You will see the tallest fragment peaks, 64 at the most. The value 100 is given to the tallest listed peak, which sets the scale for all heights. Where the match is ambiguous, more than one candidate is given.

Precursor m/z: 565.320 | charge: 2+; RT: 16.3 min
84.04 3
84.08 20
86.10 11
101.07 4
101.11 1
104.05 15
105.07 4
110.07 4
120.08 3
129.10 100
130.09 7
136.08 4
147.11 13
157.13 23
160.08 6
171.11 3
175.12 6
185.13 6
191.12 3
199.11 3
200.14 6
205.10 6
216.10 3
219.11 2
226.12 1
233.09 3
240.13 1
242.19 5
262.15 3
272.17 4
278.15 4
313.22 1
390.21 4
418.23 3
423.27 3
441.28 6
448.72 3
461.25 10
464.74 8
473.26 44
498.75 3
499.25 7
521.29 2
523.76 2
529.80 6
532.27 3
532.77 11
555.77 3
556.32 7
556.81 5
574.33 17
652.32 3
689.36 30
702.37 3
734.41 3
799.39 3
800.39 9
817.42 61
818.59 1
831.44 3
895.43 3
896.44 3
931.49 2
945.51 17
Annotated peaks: [(175.12, "y1"), (262.15, "y2"), (390.21, "y3"), (461.25, "y4"), (574.33, "y5"), (689.36, "y6"), (817.42, "y7"), (945.51, "y8"), (473.26, "y8²⁺"), (529.80, "y9²⁺"), (185.13, "b2"), (313.22, "b3"), (441.28, "b4"), (800.39, "y7-NH3"), (464.74, "y8-NH3²⁺"), (521.29, "y9-NH3²⁺"), (423.27, "b4-H2O"), (157.13, "a2"), (556.81, "precursor-NH3²⁺"), (216.10, "int. QS"), (242.19, "int. LK"), (84.04, "Q-NH3 immonium"), (84.08, "K-NH3 immonium"), (86.10, "L/I immonium"), (101.07, "Q immonium"), (101.11, "K immonium")]
Plausible peptides:
- ALKQDLAQSR (very strong, 99%)
Modifications: none
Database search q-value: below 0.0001
Neutral mass: 1128.625 Da
Order not fixed by the main ion series: none

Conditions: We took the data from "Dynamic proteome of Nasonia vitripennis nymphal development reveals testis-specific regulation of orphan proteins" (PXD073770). Species of origin: Nasonia vitripennis. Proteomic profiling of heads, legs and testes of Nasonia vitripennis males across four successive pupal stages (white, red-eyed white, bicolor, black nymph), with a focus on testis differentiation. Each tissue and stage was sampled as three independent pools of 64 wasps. Proteins were proteolysed with trypsin. Acquisition was done on Q Exactive HF.